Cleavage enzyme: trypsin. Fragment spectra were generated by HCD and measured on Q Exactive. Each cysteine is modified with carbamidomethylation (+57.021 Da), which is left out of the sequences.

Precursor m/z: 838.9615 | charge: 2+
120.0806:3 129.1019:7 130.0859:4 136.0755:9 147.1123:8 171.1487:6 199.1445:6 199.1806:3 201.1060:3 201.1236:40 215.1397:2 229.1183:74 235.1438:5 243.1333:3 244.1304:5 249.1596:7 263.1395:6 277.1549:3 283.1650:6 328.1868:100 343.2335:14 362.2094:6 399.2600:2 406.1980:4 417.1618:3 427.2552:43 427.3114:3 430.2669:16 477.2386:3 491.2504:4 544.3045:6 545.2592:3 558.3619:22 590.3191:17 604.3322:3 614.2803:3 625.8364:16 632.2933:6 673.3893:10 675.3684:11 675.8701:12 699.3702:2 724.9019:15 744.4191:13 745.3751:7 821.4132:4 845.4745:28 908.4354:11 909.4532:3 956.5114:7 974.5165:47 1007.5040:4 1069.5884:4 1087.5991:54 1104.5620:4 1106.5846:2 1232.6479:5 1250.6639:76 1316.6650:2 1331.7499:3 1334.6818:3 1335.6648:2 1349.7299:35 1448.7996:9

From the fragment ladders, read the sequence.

In neutral form, the 2+ precursor at m/z 838.9615 has a mass of 1675.908 Da.

Series: y; read from: C-terminus; start: water plus a proton (19.018):
y1 147.1123: +128.0945 = K
y3 343.2335: +196.1212 = perhaps P + V (order unknown)
y4 430.2669: +87.0334 = S
y5 558.3619: +128.0950 = K
y6 673.3893: +115.0274 = D
y7 744.4191: +71.0298 = A
y8 845.4745: +101.0554 = T
y9 974.5165: +129.0420 = E
y10 1087.5991: +113.0826 = L/I
y11 1250.6639: +163.0648 = Y
y12 1349.7299: +99.0660 = V
y13 1448.7996: +99.0697 = V
Delta mass, final y ion to intact peptide (MH+): 228.12 = perhaps D + L/I, or E + V (order unknown)

b ions: N-terminus first, starting mass one proton (1.007):
b2 229.1183: +228.1110 = perhaps D + L/I, or E + V, or M + P (order unknown)
b3 328.1868: +99.0685 = V
b4 427.2552: +99.0684 = V
b5 590.3191: +163.0639 = Y
b 1334.6818: +744.3627 = a gap (residues unknown)
How far from the last b ion to MH+ minus water? 324.22 = a gap (residues unknown)

Reading, N- to C-terminus: [gap 228.1110]VVYLETADKS[gap 196.1212]K (unresolved stretches are given as masses). L is written for L/I.

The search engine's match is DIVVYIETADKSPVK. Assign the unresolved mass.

228.1110 Da is DI, whose residues add up to 228.111.
196.1212 Da is PV, whose residues add up to 196.121.
The whole peptide comes to 1675.903 Da, against 1675.908 measured.

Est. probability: 0.99
Peak annotations: 147.11: y1 | 343.23: y3 | 430.27: y4 | 558.36: y5 | 673.39: y6 | 744.42: y7 | 845.47: y8 | 974.52: y9 | 1087.60: y10 | 544.30: y10++ | 1250.66: y11 | 625.84: y11++ | 1349.73: y12 | 675.37: y12++ | 1448.80: y13 | 724.90: y13++ | 229.12: b2 | 328.19: b3 | 427.26: b4 | 590.32: b5 | 1334.68: b12 | 129.10: y1-H2O | 130.09: y1-NH3 | 956.51: y9-H2O | 1069.59: y10-H2O | 1232.65: y11-H2O | 1316.67: b12-H2O | 201.12: a2 | 399.26: a4 | 171.15: int VV-CO | 199.14: int VV | 215.14: int IE-CO | 235.14: int VY-CO | 243.13: int IE | 244.13: int DK | 249.16: int YI-CO | 263.14: int VY | 277.15: int YI | 362.21: int VVY | 406.20: int YIE | 417.16: int ETAD | 136.08: Y immonium | 675.87: y12++ isotope